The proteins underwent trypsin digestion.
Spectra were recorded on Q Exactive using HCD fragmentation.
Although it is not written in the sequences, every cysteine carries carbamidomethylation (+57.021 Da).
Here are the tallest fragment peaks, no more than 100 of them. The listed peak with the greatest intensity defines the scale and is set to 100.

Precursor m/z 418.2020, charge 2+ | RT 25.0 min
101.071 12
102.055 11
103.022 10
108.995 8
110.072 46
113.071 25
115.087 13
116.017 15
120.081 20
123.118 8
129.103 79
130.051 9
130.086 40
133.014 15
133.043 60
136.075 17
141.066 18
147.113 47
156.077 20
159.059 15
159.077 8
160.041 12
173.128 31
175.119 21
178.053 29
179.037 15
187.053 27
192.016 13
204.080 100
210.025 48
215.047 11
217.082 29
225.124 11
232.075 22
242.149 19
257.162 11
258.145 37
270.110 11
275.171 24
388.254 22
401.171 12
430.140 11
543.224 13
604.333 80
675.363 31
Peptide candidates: {"CASELQK": 0.98}
Modified residues: only the fixed ones | Molecular formula: C33H58N10O13S | Calculated mass: 834.3906 Da | Precursor error: -1.3 ppm | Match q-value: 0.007
Marked peaks:
mz,ion
101.071,imm. Q
102.055,imm. E
129.103,y1-H2O+
130.086,y1-NH3+
133.043,a1+
141.066,AS-H2O internal
147.113,y1+
159.077,AS internal
204.080,a2+
217.082,SE internal
232.075,b2+
242.149,LQ internal
257.162,y2-H2O+
258.145,y2-NH3+
275.171,y2+
388.254,y3+
430.140,b4-H2O+
543.224,b5-H2O+
604.333,y5+
675.363,y6+